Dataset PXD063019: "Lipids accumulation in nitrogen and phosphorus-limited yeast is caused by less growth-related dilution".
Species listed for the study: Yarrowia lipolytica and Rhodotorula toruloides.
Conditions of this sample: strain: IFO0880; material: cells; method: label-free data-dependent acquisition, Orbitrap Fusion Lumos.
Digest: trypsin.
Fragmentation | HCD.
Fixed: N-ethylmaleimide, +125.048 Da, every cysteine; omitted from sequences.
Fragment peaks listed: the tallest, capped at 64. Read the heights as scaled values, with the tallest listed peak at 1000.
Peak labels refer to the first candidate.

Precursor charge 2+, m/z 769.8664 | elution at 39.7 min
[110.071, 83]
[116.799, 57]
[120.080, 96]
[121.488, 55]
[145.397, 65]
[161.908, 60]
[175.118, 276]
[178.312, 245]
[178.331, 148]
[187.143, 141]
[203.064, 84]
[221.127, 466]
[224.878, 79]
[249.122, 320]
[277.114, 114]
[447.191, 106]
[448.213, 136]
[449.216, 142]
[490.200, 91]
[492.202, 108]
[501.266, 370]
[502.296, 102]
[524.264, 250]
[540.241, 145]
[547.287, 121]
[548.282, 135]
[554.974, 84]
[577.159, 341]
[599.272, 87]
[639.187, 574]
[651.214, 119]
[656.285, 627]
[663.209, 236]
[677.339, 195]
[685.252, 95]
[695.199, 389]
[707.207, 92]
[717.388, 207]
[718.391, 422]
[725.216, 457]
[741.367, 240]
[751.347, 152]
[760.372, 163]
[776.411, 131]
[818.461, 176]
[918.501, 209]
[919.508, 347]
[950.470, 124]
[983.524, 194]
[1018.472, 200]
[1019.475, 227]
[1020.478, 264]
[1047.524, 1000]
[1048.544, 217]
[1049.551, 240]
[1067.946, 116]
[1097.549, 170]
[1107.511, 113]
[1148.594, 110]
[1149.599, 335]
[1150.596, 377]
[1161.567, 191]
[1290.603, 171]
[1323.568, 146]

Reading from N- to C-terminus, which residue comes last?
The residue is arginine (R).

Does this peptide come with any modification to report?
Reportable modification: yes; oxidation on M12.

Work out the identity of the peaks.
- 175.118: y1
- 677.339: y6
- 776.411: y7
- 950.470: y9
- 1047.524: y10
- 524.264: y10++
- 1161.567: y11
- 1290.603: y12
- 249.122: b2
- 492.202: b4
- 983.524: y10-CH4SO
- 221.127: a2
- 120.080: imm. F

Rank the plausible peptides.
TFENPSSVNAVM(+15.99)AR
Match probability: 99%
Also possible: -

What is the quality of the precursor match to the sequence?
Compared with the calculated m/z (769.8670), the error amounts to -0.8 ppm.

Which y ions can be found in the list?
y1, y6, y7, y9, y10, y11 and y12.

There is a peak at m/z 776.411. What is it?
It is y7 at m/z 776.411: the last 7 residues (VNAVMAR), charge 1+.